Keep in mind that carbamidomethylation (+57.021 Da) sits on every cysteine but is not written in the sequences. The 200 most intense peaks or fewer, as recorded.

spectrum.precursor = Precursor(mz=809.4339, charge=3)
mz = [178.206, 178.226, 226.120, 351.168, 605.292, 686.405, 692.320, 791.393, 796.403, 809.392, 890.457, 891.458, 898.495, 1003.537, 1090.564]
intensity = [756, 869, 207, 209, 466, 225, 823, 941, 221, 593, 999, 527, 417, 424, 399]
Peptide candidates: {"NVK(+114.04)SLIEPVNQSIVVSGESGAGK": "probable"}
Mods: a diglycine remnant of ubiquitin on K3; Calculated monoisotopic mass: 2425.2813 Da; Error: -0.6 ppm; Bond coverage: 7 of 22; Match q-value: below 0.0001; Source protein: Unconventional myosin-XIX (MYO19, Q96H55); Organism: Homo sapiens; Order not shown by the fragments: N1-E7, P8-Q11, G17-K23
Peak annotations:
890.457 → y10
791.393 → y9
692.320 → y8
891.458 → y10 M+1
605.292 → y7
1003.537 → y11
898.495 → b7
1090.564 → y12

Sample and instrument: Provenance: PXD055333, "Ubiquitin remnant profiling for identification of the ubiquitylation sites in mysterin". Sample source (organism): Homo sapiens. Sample conditions: strain: HEK293T; material: cells; genotype: mysterin RING finger mutant (H4014N) overexpression; extract: K-ε-GG ubiquitin remnant peptide enrichment. The digesting enzyme was trypsin. Fragment spectra were generated by HCD and measured on Orbitrap Fusion Lumos.